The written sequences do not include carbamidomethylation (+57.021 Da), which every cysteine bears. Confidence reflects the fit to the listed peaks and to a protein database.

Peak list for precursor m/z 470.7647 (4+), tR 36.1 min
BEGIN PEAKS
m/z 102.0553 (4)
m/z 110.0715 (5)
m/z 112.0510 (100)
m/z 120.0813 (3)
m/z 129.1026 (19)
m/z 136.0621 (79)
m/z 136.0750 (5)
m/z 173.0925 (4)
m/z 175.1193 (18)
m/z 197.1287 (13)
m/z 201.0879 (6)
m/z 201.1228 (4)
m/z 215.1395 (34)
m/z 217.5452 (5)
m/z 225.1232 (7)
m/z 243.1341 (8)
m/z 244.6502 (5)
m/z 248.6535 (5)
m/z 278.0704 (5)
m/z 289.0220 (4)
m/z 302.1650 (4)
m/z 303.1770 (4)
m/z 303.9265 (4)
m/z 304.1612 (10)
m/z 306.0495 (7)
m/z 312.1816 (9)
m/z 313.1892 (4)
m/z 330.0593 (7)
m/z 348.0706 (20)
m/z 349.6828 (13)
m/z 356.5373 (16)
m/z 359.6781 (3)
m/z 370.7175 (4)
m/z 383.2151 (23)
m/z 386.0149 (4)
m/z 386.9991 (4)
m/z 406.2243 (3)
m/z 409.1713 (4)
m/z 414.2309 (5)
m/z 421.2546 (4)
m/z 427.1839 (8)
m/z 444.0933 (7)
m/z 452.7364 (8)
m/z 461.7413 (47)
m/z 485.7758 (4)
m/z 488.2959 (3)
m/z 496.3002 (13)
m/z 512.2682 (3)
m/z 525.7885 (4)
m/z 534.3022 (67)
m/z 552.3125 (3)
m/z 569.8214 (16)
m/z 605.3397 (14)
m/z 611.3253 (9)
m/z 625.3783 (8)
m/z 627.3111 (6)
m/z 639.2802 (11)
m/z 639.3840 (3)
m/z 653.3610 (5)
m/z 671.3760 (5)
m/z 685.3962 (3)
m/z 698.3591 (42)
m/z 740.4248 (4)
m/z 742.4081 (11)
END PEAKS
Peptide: KPLGSSTAAPQ(+0.98)RPIATQR, 0.85
Modified residues: deamidation on Q11
Chemical formula: C80H138N26O26
Calculated mass: 1879.0276 Da
Precursor mass error: +1.1 ppm
Matched intensity: 22%
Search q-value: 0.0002
Protein: Microtubule-associated protein RP/EB family member 1 (Mapre1, Q61166)
Residues: 151-168
Organism: Mus musculus
Measured neutral mass: 1879.030 Da
Residues whose order the peaks leave open: K1-T7, P13-T16
Labelled peaks: 175.1193: y1; 303.1770: y2; 685.3962: y6; 421.2546: y7^2; 485.7758: y8^2; 534.3022: y9^2; 356.5373: y9^3; 569.8214: y10^2; 605.3397: y11^2; 671.3760: b7; 742.4081: b8; 525.7885: y9-NH3^2; 552.3125: b6-H2O; 653.3610: b7-H2O

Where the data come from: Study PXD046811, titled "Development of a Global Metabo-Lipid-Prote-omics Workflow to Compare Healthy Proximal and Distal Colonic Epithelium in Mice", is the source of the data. The sample analysed here came from Mus musculus. Protease: trypsin. Instrument = Q Exactive HF-X; fragmentation = HCD.